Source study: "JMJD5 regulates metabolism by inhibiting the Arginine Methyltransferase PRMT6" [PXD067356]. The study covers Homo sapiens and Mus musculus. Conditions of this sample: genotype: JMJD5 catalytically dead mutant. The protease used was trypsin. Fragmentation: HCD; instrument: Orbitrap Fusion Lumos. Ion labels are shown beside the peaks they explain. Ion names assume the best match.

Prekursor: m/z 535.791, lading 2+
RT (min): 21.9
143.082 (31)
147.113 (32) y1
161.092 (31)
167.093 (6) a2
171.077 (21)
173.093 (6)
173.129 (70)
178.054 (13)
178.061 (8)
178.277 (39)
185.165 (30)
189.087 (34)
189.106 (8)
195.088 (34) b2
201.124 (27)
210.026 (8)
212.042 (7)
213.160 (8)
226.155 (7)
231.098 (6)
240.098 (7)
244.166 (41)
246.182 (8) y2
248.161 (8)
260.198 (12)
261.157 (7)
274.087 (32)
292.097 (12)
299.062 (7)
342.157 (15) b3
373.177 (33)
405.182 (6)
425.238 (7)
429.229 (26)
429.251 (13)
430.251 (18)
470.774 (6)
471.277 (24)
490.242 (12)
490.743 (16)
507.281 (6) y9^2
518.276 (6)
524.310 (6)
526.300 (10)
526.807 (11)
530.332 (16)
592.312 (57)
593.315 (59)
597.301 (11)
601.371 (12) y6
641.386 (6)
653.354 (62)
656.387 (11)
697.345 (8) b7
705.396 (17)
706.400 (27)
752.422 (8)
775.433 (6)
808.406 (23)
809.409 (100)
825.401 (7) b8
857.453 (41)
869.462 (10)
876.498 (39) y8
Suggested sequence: GHFQGGIQVK
Estimated confidence: 90%
Mods: none | Formula: C48H75N15O13 | Theoretical neutral mass: 1069.5669 Da | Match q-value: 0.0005 | Protein match: Protein DBF4 homolog A (DBF4, Q9UBU7) | Location: 12-21 | Observed mass: 1069.567 Da | Residues the ladder does not order: G5-I7